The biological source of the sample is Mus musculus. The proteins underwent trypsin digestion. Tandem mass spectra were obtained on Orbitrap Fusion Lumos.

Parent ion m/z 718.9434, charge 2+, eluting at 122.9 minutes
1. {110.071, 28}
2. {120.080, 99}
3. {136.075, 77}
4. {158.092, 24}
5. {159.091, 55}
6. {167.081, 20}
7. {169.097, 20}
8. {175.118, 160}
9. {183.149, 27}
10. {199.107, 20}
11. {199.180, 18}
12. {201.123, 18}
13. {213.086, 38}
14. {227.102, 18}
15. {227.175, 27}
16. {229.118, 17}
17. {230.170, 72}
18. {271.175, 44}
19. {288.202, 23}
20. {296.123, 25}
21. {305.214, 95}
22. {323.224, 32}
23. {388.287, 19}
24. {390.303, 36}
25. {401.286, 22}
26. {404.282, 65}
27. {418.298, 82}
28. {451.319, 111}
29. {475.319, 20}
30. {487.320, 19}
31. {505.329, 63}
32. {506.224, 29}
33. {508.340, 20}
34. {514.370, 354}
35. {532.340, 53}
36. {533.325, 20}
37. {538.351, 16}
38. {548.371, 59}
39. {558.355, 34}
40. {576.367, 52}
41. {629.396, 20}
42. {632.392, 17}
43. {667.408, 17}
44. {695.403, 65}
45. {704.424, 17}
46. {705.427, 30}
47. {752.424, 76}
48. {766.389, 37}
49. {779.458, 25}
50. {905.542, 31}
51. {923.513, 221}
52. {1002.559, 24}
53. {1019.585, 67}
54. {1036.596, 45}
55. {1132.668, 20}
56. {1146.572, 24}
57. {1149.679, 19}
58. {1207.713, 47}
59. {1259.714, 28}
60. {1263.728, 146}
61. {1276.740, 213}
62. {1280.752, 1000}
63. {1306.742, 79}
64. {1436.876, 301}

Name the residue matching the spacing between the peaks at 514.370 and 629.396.
The spacing comes out at 115.026. That corresponds to aspartate (D), residue mass 115.027.

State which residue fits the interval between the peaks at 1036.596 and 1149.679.
The distance between the peaks is 113.083, which fits the residue mass of leucine or isoleucine (L/I), 113.084.

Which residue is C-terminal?
Arginine, R.

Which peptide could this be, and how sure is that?
  (+304.21)-LNYLDILLR, firm, 99%

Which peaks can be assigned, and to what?
136.075 -> immonium Y, 158.092 -> y1-NH3, 175.118 -> y1, 271.175 -> y2-NH3, 288.202 -> y2, 305.214 -> intact tag, 390.303 -> a1, 401.286 -> y3, 418.298 -> b1, 506.224 -> NYLD internal, 514.370 -> y4, 532.340 -> b2, 629.396 -> y5, 667.408 -> a3, 695.403 -> b3, 905.542 -> y7, 923.513 -> b5, 1002.559 -> y8-NH3, 1019.585 -> y8, 1036.596 -> b6, 1149.679 -> b7, 1436.876 -> precursor

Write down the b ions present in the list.
b1, b2, b3, b5, b6 and b7.

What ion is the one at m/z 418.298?
m/z 418.298 is b1: the first residue (L), charge 1+.

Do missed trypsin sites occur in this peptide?
Zero.